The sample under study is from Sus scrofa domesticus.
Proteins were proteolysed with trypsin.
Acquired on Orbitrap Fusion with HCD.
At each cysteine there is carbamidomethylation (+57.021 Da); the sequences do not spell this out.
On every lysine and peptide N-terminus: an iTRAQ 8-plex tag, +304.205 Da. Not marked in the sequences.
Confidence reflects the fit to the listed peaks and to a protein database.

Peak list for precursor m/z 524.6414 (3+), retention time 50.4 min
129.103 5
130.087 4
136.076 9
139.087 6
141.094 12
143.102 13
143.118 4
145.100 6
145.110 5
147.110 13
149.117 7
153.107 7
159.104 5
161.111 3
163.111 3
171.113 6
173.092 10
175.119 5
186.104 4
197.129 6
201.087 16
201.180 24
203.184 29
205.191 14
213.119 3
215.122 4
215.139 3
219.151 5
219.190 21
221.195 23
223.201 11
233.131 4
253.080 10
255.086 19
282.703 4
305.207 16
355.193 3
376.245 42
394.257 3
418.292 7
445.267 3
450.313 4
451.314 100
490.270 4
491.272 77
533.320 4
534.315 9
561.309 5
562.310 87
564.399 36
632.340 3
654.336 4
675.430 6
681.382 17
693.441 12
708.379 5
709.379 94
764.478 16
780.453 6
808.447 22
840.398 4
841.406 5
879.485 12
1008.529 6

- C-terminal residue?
  Lysine, i.e. K.

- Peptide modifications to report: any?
  Reportable modification: yes; deamidation on N2.

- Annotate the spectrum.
  143.118 int VA-CO; 171.113 int VA; 173.092 int AE-CO; 201.087 int AE; 282.703 y2++; 376.245 b1; 451.314 y1; 491.272 b2; 534.315 a3; 562.310 b3; 564.399 y2; 675.430 y3-H2O; 681.382 a4; 693.441 y3; 709.379 b4; 764.478 y4; 780.453 a5; 808.447 b5; 879.485 b6; 1008.529 b7

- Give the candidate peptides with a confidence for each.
  1. AN[Deamidated]AFVAELK 99%

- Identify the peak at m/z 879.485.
  Ion: b6. m/z: 879.485. Corresponds to the first 6 residues (ANAFVA), charge 1+.